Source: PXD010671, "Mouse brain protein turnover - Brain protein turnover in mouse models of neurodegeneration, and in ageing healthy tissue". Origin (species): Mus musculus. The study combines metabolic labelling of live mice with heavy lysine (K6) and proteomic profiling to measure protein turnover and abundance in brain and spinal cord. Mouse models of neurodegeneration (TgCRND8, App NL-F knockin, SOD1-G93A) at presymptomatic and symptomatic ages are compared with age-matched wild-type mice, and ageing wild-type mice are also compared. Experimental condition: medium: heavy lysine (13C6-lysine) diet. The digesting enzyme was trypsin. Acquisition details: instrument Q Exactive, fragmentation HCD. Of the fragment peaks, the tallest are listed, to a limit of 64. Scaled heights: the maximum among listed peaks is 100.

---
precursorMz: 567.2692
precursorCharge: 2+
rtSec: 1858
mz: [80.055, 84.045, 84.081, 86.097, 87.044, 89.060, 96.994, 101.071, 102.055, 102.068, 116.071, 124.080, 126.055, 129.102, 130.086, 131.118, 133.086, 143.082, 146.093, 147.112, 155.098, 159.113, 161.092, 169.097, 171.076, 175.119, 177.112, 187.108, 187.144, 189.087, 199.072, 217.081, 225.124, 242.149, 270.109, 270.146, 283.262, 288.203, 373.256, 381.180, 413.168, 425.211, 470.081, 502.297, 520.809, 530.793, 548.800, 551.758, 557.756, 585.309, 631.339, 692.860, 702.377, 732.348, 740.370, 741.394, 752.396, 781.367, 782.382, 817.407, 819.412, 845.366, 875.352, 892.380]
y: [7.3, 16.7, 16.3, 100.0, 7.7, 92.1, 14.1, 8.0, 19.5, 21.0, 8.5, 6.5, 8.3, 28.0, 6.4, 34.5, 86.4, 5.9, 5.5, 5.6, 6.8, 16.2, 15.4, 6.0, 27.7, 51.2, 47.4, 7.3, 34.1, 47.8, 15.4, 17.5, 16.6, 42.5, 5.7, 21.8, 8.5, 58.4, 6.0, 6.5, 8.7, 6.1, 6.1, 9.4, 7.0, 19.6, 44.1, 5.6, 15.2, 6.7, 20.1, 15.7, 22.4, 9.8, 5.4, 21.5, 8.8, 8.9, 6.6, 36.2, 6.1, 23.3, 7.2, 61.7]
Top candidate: LQC(+57.02)EEADLR
Reliability: highly likely, 95%
Other contenders: -
Modified residues: carbamidomethylation on C3
Elemental formula: C45H76N14O18S
Calculated monoisotopic mass: 1132.5183 Da
Mass error: +4.9 ppm
Intensity explained: 30%
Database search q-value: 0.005
Protein's organism: Mus musculus
Precursor neutral mass: 1132.524 Da
Peaks accounted for:
84.045: immonium E-H2O
86.097: immonium L/I
101.071: immonium Q
102.055: immonium E
175.119: y1
225.124: b2-NH3
242.149: b2
288.203: y2
585.309: y5-H2O
732.348: y6
875.352: y7-NH3
892.380: y7